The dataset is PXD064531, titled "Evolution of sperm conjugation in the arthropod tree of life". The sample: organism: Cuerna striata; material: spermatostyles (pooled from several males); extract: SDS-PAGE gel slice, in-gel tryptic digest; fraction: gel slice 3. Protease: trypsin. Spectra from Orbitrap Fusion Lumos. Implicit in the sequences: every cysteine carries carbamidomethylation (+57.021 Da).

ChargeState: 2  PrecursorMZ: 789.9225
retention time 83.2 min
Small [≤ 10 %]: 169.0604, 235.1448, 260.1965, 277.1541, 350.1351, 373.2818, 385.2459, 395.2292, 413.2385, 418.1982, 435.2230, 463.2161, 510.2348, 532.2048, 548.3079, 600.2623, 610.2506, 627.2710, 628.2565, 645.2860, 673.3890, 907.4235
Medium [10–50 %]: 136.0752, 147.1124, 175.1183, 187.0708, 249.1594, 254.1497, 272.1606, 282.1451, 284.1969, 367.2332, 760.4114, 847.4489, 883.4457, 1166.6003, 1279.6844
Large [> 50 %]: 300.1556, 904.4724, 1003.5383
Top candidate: EGLLYVGSSGNELIK (confident, 99%)
Elemental formula: C70H115N17O24
Error: +0.2 ppm
Fragment ions: y9 (904.4724), y10 (1003.5383), b3 (300.1556), y11 (1166.6003), b2 (187.0708), imm Y (136.0752), y8 (847.4489), a3 (272.1606), y1 (147.1124), y12 (1279.6844), b3-H2O (282.1451), LY-CO internal (249.1594), y7 (760.4114), GLL internal (284.1969), b4-H2O (395.2292), a4 (385.2459), y6 (673.3890), b4 (413.2385), LY internal (277.1541), y3 (373.2818), y2 (260.1965), b2-H2O (169.0604)